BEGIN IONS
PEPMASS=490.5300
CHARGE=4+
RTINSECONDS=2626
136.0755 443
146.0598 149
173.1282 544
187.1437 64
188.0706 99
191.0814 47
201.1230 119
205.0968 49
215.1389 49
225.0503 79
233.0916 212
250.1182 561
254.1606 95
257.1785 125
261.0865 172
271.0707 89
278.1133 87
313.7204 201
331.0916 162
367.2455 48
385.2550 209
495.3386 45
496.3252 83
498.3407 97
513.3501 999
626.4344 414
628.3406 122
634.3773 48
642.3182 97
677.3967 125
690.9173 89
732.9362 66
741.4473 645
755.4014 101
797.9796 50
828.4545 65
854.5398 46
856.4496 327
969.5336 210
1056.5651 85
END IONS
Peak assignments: {"513.35": "y4", "257.18": "y4 2+", "626.43": "y5 +I", "313.72": "y5 2+", "854.54": "y7 +ID", "634.38": "y10 2+ +RQE", "690.92": "y11 2+ +I", "797.98": "y13 2+ +IT", "278.11": "b2 +NY", "495.34": "y4-H2O", "496.33": "y4-NH3", "732.94": "y12-NH3 2+", "261.09": "b2-NH3", "250.12": "a2", "173.13": "int SI-CO", "187.14": "int IT-CO", "201.12": "int SI", "215.14": "int IT", "254.16": "int PR", "367.25": "int IPR", "136.08": "Y immonium"}
Best match: NYSITIRQEIDIPRIK, probability 0.99
Error: -2.0 ppm
Share of listed intensity explained: 59%
Cleavages seen: 7 of 15
From protein: Signal-transducing adaptor protein 1 (STAP1, Q9ULZ2)

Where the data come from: The sample derives from Homo sapiens. Digest: trypsin. Tandem mass spectra were obtained by HCD.